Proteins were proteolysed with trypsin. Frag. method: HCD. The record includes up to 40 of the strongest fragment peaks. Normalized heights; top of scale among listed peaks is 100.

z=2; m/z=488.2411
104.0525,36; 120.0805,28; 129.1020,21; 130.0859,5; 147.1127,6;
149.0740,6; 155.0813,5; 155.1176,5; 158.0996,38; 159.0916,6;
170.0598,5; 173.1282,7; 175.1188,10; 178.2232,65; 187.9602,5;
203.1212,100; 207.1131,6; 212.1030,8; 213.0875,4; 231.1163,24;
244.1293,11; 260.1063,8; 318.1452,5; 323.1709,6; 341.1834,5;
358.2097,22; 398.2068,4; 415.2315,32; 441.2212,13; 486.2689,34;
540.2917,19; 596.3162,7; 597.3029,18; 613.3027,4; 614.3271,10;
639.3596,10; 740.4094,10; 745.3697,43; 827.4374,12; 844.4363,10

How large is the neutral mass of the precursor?
974.468 Da, which is the difference m/z − 1.00728 multiplied by 2.

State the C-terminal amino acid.
K, that is, lysine.

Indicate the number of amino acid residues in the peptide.
Residue count: 9.

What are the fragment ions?
m/z 147.11: y1 +K
m/z 358.21: y3 +PN
m/z 415.23: y4 +G
m/z 486.27: y5 +A
m/z 614.33: y6 +Q
m/z 745.37: y7 +M
m/z 844.44: y8 +V
m/z 231.12: b2 +MV
m/z 129.10: y1-H2O
m/z 130.09: y1-NH3
m/z 244.13: y2-NH3
m/z 341.18: y3-NH3
m/z 398.21: y4-NH3
m/z 597.30: y6-NH3
m/z 203.12: a2
m/z 155.08: int. GP
m/z 212.10: int. PN
m/z 260.11: int. MQ
m/z 104.05: imm. M

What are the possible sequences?
MVMQAGPNK
Estimated probability: 99%

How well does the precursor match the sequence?
m/z (calc) = 488.2412; error = -0.1 ppm.